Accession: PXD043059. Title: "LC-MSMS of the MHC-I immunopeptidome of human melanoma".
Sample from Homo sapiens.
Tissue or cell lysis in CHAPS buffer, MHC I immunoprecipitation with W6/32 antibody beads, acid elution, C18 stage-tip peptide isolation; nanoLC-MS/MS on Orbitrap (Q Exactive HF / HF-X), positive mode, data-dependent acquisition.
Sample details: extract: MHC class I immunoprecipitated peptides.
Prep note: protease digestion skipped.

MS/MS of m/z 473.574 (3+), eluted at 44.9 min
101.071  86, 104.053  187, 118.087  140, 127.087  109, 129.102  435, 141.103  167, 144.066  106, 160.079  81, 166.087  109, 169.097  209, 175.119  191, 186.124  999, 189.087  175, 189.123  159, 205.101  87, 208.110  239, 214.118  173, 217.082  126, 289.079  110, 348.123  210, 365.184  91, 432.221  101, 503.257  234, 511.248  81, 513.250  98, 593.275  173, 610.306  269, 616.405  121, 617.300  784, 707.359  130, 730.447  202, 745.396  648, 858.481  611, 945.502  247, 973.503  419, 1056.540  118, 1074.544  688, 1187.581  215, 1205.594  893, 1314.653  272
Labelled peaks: [(175.12, "y1"), (432.22, "y3"), (503.26, "y4"), (617.30, "y5"), (745.40, "y6"), (858.48, "y7"), (973.50, "y8"), (1074.54, "y9"), (1205.59, "y10"), (214.12, "b2"), (1056.54, "y9-H2O"), (1187.58, "y10-H2O"), (186.12, "a2"), (189.09, "int TD-CO"), (217.08, "int TD"), (348.12, "int MTD"), (101.07, "immonium Q"), (104.05, "immonium M")]
Shortlist:
#1 NVMTDLKNAQER - very high
Elemental formula: C57H99N19O21S; Calculated mass: 1417.6984 Da; Explained intensity: 65%; Cleavages seen: 9 of 11; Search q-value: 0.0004; Taxon: Homo sapiens; Measured neutral mass: 1417.700 Da; Order not shown by the fragments: N1-V2, Q10-E11